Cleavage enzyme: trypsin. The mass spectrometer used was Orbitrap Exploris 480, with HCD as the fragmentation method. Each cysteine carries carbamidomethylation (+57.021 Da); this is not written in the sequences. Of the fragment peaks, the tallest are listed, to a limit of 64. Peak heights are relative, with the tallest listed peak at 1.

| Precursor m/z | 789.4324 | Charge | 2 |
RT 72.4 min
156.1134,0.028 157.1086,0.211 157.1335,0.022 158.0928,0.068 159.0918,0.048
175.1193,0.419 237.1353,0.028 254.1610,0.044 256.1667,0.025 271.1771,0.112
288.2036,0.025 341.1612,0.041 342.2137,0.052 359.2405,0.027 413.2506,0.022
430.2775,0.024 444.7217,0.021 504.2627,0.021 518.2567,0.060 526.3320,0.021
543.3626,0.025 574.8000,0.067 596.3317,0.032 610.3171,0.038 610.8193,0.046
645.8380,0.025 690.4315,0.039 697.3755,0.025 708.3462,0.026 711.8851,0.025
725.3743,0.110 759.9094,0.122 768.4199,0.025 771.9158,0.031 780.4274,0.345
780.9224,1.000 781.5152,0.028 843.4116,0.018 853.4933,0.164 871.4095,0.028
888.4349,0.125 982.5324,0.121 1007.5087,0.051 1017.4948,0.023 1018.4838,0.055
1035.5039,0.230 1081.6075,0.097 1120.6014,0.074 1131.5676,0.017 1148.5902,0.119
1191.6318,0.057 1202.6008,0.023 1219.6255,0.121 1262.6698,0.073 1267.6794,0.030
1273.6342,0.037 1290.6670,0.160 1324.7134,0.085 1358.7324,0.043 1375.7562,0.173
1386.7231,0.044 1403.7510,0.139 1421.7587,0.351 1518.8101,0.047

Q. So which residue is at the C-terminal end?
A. Arginine (R)

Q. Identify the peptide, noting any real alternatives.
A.
1) RPGWVEYFIAALR (99%)

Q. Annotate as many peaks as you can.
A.
780.9224 → p-17^2+
175.1193 → y1
1421.7587 → y12
780.4274 → p-18^2+
1035.5039 → b8
157.1086 → y1-18
1375.7562 → a12
853.4933 → y7
1290.6670 → b11
1403.7510 → b12
888.4349 → b7
982.5324 → y8
1219.6255 → b10
1148.5902 → b9
271.1771 → y2-17
725.3743 → b6
1081.6075 → y9
1324.7134 → y11
1120.6014 → a9
1262.6698 → a11
158.0928 → y1-17
574.8000 → b9^2+
518.2567 → b8^2+
1191.6318 → a10
1018.4838 → b8-17
342.2137 → y3-17
1007.5087 → a8
159.0918 → immonium W
610.8193 → b10^2+ M+1
1386.7231 → b12-17
254.1610 → b2
341.1612 → internal PGW
690.4315 → y6
610.3171 → b10^2+
1273.6342 → b11-17
596.3317 → b5
1267.6794 → y10
237.1353 → b2-17
871.4095 → b7-17
359.2405 → y3
708.3462 → b6-17
543.3626 → y5
256.1667 → internal IAA
288.2036 → y2
697.3755 → a6
645.8380 → b11^2+
430.2775 → y4
1017.4948 → b8-18
1202.6008 → b10-17
413.2506 → y4-17
444.7217 → b7^2+
526.3320 → y5-17
1131.5676 → b9-17